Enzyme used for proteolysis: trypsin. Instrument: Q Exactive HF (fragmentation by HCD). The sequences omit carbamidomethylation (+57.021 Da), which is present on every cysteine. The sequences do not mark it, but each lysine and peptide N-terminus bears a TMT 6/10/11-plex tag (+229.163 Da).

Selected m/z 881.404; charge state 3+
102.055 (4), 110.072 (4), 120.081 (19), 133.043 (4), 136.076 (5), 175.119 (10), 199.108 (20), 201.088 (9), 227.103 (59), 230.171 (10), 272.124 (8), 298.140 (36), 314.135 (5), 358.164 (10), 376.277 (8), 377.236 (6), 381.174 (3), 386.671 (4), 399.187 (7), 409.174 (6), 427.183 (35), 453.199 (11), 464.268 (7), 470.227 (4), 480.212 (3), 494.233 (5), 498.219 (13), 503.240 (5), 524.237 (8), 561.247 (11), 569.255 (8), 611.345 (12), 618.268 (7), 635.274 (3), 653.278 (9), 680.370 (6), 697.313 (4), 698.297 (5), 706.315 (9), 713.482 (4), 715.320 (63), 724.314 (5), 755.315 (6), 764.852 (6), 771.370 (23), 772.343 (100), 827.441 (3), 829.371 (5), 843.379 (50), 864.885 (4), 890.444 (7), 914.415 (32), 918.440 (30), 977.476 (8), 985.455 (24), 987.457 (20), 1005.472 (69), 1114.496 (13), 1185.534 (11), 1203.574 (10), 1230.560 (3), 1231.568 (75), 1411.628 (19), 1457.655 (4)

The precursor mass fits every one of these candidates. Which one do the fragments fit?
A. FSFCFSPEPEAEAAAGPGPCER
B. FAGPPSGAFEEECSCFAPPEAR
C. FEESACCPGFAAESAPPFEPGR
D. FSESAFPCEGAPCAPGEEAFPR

A. Ion types: b and y; matched: 22 for A, 2 for B, 2 for C and 4 for D.

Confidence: 99%
Labelled peaks:
y7	772.343
b8	1231.568
b6	1005.472
y6	715.320
internal PE	227.103
y8	843.379
internal PEA	298.140
internal EPEA	427.183
y9	914.415
b5	918.440
y10	985.455
b4	771.370
b6-H2O	987.457
internal PE-CO	199.108
imm(F)	120.081
y14	1411.628
internal PEAEA	498.219
y11	1114.496
b3	611.345
y12	1185.534
y4	561.247
internal PEPE	453.199
y1	175.119
y6^2+	358.164
a8	1203.574
cleaved tag	230.171
internal EA	201.088
y14^2+	706.315
internal PEPEAE	653.278
y4-H2O^2+	272.124
a6	977.476
internal PEPEA	524.237
internal PEAEAA	569.255
a5	890.444
y5	618.268
b2	464.268
y7-NH3	755.315
b1	377.236
internal SPE	314.135
y6-NH3	698.297
b10	1457.655
y7^2+	386.671
y6-H2O	697.313
imm(C(cam))	133.043
imm(E)	102.055